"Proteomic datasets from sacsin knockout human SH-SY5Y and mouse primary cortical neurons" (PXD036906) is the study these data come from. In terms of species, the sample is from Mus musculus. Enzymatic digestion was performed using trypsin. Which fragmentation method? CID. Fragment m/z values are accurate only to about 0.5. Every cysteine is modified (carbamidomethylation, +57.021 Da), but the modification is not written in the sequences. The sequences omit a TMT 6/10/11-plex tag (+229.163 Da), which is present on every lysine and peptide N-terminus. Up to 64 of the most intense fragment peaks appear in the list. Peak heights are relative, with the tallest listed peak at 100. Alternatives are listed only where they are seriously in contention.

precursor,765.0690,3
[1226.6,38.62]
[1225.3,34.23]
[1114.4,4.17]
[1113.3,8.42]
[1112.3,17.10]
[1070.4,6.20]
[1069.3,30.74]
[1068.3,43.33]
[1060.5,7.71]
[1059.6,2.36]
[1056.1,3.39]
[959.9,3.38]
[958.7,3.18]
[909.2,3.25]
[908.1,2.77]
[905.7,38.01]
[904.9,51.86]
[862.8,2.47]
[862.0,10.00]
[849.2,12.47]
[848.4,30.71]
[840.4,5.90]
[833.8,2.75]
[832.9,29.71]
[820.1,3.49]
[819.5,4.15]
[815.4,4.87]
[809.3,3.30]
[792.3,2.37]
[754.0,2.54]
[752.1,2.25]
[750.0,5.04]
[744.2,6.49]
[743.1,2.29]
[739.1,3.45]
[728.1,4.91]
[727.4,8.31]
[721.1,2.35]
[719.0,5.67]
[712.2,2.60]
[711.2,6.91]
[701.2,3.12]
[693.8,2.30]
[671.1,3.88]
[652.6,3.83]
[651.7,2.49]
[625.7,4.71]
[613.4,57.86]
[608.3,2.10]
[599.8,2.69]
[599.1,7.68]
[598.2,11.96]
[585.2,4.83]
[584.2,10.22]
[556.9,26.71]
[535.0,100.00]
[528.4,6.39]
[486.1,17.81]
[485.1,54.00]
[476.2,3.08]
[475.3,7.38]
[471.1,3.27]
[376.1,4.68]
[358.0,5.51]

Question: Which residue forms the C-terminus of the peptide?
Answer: Arginine, R.

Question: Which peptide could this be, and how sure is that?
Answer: ELCEFFGIPMEILPNVR
Match confidence: 99%

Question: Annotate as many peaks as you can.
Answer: y4 485.1, y5 598.2, y6 711.2, y7 840.4, y9 1068.3, y9(2+) 535.0, b7 1112.3, b7(2+) 556.9, b8 1225.3, b8(2+) 613.4, b10(2+) 727.4, b12(2+) 848.4, b13(2+) 904.9, y6 M+1 712.2, y9 M+1 1069.3, b7 M+1 1113.3

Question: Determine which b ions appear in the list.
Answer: b7, b8, b10, b12 and b13.

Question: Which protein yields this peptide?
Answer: Glycerol kinase (Gk, Q64516), residues 218 to 234.

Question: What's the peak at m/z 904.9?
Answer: It is b13(2+) at m/z 904.9: the first 13 residues (ELCEFFGIPMEIL), charge 2+.